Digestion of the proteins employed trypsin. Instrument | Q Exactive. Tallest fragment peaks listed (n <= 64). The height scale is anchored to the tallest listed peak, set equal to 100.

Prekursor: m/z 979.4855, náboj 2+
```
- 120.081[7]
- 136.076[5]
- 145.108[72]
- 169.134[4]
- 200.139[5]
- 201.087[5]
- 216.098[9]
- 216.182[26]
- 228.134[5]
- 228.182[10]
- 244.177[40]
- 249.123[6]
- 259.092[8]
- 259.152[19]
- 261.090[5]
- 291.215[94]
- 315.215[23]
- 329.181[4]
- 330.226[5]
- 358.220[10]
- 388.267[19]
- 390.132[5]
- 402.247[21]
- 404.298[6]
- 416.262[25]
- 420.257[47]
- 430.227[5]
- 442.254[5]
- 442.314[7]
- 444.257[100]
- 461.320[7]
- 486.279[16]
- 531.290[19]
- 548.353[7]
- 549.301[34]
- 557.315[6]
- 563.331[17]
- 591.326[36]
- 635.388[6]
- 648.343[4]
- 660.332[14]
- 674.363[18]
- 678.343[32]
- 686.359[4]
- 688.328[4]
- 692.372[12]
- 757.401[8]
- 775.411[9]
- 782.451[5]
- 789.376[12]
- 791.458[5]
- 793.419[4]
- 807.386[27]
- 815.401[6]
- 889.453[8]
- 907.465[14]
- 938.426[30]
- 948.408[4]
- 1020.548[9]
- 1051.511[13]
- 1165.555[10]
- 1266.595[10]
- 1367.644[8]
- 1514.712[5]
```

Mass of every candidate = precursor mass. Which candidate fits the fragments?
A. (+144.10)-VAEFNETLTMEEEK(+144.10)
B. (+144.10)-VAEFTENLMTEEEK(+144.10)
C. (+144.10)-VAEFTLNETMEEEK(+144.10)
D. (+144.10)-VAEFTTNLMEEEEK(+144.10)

It is D, (+144.10)-VAEFTTNLMEEEEK(+144.10). The number of matched b and y ions is 10 for A, 12 for B, 12 for C and 19 for D.

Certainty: almost certain, 99%
Peak labels:
b3	444.257
y1	291.215
cleaved tag	145.108
y2	420.257
b1	244.177
b4	591.326
y3	549.301
y4	678.343
y6	938.426
y5	807.386
a1	216.182
a3	416.262
b2	315.215
y2-H2O	402.247
y3-H2O	531.290
b5-H2O	674.363
a4	563.331
b7	907.465
y4-H2O	660.332
y7	1051.511
y5-H2O	789.376
b5	692.372
y8	1165.555
y9	1266.595
b6-H2O	775.411
internal-TN	216.098
b8	1020.548
b7-H2O	889.453
internal-EE	259.092
y10	1367.644
imm F	120.081
internal-FT	249.123
internal-ME	261.090
y11	1514.712
internal-TTNL	430.227
internal-NL	228.134
internal-NL-CO	200.139
internal-AE	201.087
internal-MEE	390.132
internal-TNL	329.181
b6	793.419